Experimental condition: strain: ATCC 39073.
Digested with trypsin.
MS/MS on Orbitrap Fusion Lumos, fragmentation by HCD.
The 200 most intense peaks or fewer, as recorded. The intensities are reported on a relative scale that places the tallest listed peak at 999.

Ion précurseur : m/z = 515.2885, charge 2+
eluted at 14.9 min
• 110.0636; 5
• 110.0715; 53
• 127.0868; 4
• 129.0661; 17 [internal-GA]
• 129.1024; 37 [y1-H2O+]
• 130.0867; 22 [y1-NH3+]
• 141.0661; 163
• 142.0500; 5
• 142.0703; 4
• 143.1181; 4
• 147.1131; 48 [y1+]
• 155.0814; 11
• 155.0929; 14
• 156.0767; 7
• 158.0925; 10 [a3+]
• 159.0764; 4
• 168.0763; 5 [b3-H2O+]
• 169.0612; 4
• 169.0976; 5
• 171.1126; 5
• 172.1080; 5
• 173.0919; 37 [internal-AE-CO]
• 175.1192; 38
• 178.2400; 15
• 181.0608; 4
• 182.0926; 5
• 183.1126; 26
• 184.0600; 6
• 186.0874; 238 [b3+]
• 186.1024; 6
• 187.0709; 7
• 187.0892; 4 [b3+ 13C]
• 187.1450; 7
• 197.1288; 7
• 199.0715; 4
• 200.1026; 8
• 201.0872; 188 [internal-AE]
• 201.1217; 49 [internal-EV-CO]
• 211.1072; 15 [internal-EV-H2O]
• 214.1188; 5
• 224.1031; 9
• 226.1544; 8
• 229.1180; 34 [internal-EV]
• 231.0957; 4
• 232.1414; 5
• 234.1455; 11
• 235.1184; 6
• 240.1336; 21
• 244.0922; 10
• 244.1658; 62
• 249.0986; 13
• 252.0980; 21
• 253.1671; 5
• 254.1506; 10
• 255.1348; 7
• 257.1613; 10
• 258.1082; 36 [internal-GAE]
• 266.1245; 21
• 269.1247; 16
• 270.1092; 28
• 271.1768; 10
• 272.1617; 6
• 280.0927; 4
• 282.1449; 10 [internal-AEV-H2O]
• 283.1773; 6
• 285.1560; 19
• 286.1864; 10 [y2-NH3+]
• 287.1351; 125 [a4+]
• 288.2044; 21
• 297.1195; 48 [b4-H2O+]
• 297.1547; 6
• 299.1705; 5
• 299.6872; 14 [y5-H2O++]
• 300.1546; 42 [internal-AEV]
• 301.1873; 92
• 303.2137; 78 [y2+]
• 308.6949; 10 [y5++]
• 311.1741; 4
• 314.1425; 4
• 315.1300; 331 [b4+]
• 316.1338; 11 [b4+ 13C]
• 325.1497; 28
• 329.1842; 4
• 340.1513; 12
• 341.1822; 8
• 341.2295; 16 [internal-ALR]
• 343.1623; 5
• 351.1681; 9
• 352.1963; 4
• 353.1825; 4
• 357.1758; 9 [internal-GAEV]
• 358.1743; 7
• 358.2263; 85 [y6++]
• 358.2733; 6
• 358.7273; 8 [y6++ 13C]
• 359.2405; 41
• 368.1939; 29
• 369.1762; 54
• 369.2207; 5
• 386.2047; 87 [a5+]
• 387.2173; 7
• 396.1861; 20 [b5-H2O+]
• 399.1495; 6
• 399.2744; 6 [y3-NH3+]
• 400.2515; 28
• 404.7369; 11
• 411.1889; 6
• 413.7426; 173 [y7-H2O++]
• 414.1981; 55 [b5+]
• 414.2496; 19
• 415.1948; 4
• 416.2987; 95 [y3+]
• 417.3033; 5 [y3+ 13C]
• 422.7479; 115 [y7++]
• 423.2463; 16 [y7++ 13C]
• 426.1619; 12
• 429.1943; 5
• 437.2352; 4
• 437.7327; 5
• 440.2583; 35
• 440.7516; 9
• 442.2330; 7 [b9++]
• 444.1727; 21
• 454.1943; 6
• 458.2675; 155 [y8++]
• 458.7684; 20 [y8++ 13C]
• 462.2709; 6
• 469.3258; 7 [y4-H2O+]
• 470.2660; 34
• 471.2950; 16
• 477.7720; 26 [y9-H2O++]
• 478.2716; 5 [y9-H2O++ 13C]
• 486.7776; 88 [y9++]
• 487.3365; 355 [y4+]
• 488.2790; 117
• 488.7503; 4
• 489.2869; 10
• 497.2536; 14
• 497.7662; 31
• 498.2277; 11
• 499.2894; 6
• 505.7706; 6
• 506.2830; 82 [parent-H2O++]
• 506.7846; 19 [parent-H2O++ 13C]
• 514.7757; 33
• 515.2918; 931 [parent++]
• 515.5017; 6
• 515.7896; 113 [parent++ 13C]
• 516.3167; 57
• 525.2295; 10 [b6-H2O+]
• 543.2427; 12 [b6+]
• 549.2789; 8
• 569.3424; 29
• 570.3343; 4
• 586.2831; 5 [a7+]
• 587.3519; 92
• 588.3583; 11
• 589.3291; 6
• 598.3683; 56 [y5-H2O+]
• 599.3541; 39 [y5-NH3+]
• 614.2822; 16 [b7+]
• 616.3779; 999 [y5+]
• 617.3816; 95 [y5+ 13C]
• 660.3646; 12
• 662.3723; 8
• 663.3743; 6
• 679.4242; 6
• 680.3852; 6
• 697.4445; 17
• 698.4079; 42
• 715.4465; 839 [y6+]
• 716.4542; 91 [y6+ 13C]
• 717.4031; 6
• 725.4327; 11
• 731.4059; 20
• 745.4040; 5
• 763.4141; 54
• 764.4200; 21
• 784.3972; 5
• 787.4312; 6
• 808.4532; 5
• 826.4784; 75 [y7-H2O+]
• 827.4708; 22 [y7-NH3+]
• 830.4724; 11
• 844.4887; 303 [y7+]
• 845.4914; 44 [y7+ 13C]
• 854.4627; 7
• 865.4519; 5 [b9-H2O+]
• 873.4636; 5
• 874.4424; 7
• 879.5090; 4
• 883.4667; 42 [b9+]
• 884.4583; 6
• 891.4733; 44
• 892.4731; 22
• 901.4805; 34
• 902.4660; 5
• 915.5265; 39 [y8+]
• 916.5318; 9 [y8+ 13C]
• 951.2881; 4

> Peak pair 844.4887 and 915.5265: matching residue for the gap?
A difference of 71.0378 is observed; it matches alanine (A), residue mass 71.0371.

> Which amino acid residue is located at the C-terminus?
K, that is, lysine.

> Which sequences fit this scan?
{"GGAEVEALRK": "99%"}